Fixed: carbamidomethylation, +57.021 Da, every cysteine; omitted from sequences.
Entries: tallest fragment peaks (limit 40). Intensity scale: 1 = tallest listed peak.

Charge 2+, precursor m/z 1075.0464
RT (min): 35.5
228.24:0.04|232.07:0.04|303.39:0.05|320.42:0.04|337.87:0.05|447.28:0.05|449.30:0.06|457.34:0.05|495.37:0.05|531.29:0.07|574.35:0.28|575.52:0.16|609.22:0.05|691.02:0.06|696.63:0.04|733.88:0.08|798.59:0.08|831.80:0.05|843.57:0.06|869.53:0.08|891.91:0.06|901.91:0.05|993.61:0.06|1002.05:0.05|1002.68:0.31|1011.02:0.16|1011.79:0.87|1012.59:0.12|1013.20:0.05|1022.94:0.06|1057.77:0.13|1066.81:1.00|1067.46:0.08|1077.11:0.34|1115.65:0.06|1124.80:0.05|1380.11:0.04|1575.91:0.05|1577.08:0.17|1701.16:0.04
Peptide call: YREVMGATNPAQAADGTIRK
Assignment confidence: high, 90%
Alternatives: none in contention
Chemical formula: C90H149N29O30S; Backbone bonds with an ion: 5 of 19; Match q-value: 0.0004; Taxon: Methylorubrum extorquens; Precursor neutral mass: 2148.078 Da
Annotated peaks:
320.42  b2
449.30  b3
531.29  b4-17
574.35  y5
831.80  y8
1002.05  b19(2+)
1575.91  b15
1701.16  y17

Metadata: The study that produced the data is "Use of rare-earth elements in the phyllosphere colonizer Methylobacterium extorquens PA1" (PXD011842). Sample from Methylorubrum extorquens PA1. Sample details: strain: PA1; material: bacterial cells. Digested with trypsin. Instrument and fragmentation method: Orbitrap Fusion, HCD. The fragment scans are low resolution (about ±0.5 m/z).